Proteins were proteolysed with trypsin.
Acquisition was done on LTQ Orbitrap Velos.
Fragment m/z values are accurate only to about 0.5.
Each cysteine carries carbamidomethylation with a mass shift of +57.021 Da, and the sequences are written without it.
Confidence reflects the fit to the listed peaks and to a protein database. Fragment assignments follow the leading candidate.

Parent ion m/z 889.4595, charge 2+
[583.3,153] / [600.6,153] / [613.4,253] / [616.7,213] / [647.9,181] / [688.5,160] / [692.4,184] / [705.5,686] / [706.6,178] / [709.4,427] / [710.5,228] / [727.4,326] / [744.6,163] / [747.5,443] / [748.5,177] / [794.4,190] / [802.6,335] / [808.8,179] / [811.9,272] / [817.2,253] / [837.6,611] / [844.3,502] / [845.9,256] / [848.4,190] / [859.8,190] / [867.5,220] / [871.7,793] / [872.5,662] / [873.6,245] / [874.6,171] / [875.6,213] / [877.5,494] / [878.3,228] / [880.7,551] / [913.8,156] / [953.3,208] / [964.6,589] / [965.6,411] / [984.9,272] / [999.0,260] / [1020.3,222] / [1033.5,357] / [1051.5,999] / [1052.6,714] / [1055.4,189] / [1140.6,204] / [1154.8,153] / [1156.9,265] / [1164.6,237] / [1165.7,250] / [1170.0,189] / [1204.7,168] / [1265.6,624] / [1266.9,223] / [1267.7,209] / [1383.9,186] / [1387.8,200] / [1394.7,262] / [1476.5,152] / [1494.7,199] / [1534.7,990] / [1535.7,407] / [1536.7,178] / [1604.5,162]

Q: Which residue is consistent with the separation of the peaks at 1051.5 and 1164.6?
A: gap=113.1; residue=leucine or isoleucine (L/I); residue mass=113.1

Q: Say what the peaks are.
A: y_6 = 705.5, y_8 = 877.5, y_9 = 964.6, y_10 = 1051.5, y_11 = 1164.6, y_12 = 1265.6, y_13 = 1394.7, y_14(2+) = 747.5, b_7 = 727.4, b_14 = 1387.8, b_15 = 1534.7, b_7-H2O = 709.4, b_11-H2O = 1055.4, parent-H2O(2+) = 880.7, y_6 13C = 706.6, b_7-H2O 13C = 710.5, y_9 13C = 965.6, y_10 13C = 1052.6, b_15 13C = 1535.7

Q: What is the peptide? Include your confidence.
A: GVQVETISSGDGRTFPK [99%]

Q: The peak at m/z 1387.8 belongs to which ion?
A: At m/z 1387.8: b_14, corresponding to the first 14 residues (GVQVETISSGDGRT), charge 1+.

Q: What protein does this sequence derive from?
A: Peptidyl-prolyl cis-trans isomerase FKBP1A (Fkbp1a, Q62658), residues 2 to 18.

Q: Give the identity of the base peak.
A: The ion y_10 gives the peak at m/z 1051.5; it corresponds to the last 10 residues (SSGDGRTFPK), charge 1+.